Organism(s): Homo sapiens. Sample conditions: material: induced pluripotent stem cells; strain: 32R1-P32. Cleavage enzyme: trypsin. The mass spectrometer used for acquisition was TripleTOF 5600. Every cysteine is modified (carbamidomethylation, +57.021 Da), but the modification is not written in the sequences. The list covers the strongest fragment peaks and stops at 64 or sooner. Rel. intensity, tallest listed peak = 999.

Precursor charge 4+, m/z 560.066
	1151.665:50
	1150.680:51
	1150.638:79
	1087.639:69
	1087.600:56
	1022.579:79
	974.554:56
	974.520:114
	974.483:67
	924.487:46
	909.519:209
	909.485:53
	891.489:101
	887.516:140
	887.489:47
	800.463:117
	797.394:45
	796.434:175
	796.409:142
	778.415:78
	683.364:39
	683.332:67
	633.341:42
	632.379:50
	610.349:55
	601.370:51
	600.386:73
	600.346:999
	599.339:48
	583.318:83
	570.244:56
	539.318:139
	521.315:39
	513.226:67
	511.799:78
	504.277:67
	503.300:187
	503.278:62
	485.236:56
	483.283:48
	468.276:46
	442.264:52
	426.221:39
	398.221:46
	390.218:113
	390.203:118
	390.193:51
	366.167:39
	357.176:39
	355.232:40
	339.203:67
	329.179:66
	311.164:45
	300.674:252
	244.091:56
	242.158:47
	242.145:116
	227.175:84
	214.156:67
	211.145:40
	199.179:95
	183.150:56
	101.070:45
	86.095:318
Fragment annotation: [(86.095, "imm(L/I)"), (101.070, "imm(Q)"), (183.150, "LP-CO internal"), (199.179, "a2"), (211.145, "LP internal"), (227.175, "b2"), (300.674, "y5^2"), (329.179, "QLS internal"), (339.203, "PLQ internal"), (355.232, "ILQ internal"), (390.203, "y3"), (442.264, "LQLS internal"), (468.276, "b5"), (503.300, "y4"), (513.226, "PSAAAD internal"), (521.315, "b6-H2O"), (539.318, "b6"), (583.318, "y5-NH3"), (599.339, "y11-H2O^2"), (600.346, "y5"), (610.349, "b7"), (778.415, "b9-H2O"), (796.409, "b9"), (800.463, "y7"), (887.489, "y8"), (891.489, "b10-H2O"), (909.519, "b10"), (974.520, "y9"), (1022.579, "b11"), (1087.600, "y10"), (1150.638, "b12")]
Call: LLGPSAAADILQLSSSLPLQSR (0.99)
Formula: C98H169N27O32
Matched intensity: 65%
Cleavages seen: 14 of 21
From protein: E3 ubiquitin-protein ligase HUWE1 (HUWE1, Q7Z6Z7)
Protein's organism: Homo sapiens